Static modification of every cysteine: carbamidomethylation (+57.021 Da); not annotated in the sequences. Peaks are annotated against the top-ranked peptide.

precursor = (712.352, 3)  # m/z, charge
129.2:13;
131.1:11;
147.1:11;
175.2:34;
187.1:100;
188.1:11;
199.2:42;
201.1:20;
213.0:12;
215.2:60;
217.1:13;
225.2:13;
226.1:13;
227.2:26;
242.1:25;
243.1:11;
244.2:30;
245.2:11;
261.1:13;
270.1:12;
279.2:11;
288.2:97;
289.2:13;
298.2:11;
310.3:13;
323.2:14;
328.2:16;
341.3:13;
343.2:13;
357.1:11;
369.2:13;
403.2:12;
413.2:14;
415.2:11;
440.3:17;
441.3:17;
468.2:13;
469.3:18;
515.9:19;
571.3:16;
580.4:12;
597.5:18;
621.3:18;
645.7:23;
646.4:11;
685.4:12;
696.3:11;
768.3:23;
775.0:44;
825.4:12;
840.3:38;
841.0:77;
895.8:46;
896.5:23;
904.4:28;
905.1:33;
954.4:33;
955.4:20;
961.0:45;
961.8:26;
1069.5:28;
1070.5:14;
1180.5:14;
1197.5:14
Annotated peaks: 175.2 -> y1, 187.1 -> a2, 215.2 -> b2, 288.2 -> y2, 310.3 -> b3-H2O, 328.2 -> b3, 515.9 -> y8^2, 580.4 -> y9^2, 645.7 -> y10^2, 685.4 -> y5-NH3, 775.0 -> y12^2, 840.3 -> y13^2, 904.4 -> y14^2, 961.0 -> y15^2
Peptide candidates:
1. TLLQMEEMESQIREEIR (0.99)
Mods: none | Calculated mass: 2134.0398 Da | Bonds covered: 9 of 16 | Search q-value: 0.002 | Source protein: Plexin-D1 (PLXND1, Q9Y4D7) | Species: Homo sapiens | Measured neutral mass: 2134.034 Da | Order not fixed by the main ion series: T1-L2, S10-E15

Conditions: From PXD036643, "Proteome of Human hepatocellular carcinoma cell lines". Organism of origin: Homo sapiens. Recorded for this sample: run type: fraction series; strain: HCCLM3; material: cultured cells; health: hepatocellular carcinoma; medium: DMEM with 10% fetal bovine serum; extract: whole-cell lysate tryptic peptides, high-pH reversed-phase fractionated; fraction: 3. Peptides were generated by digestion with trypsin. The instrument in this experiment was Q Exactive HF; ions were fragmented by HCD. Fragment masses are of low resolution, good to about 0.5 m/z.